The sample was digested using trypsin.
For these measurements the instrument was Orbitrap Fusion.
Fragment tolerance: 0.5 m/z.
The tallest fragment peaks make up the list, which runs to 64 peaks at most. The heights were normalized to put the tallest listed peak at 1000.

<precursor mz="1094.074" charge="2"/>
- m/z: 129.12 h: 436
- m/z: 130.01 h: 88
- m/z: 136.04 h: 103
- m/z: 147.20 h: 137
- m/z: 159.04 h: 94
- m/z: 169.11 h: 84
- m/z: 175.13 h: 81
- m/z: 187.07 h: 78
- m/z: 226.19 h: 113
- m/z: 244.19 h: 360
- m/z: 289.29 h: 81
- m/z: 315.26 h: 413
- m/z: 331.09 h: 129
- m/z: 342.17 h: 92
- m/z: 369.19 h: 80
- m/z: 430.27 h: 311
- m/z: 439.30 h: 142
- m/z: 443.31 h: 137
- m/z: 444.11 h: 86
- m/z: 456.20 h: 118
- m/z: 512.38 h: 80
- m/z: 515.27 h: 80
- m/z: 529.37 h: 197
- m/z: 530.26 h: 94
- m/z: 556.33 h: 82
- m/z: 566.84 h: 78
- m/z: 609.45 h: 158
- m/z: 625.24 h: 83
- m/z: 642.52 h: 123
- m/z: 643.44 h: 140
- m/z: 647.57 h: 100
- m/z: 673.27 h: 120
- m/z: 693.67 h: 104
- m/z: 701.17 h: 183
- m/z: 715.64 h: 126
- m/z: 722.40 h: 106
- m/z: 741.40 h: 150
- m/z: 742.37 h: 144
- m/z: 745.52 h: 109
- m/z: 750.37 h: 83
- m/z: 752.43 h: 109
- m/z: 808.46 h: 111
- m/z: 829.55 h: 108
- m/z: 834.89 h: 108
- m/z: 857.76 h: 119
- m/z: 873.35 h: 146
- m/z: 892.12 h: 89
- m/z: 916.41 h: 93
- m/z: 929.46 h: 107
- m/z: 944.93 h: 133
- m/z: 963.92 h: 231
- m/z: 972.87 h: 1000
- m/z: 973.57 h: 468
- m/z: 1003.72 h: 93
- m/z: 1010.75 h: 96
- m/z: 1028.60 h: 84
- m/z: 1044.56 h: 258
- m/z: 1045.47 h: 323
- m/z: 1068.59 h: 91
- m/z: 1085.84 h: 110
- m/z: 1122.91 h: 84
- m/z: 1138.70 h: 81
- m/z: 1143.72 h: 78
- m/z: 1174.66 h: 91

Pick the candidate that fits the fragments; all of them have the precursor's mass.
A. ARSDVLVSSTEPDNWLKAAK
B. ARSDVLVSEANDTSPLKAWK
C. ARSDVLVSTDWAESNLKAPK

The answer is C. Totals of matched b and y ions: 9 for A, 12 for B and 16 for C.

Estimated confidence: confident, 99%
Matched peaks:
129.12,y1-H2O
147.20,y1
159.04,immonium W
226.19,y2-H2O
244.19,y2
315.26,y3 or b3
430.27,b4
443.31,y4
512.38,b5-NH3
529.37,b5
530.26,b5 isotope
556.33,y5
741.40,b7
929.46,b9
972.87,b18 2+
1044.56,b10
1143.72,y10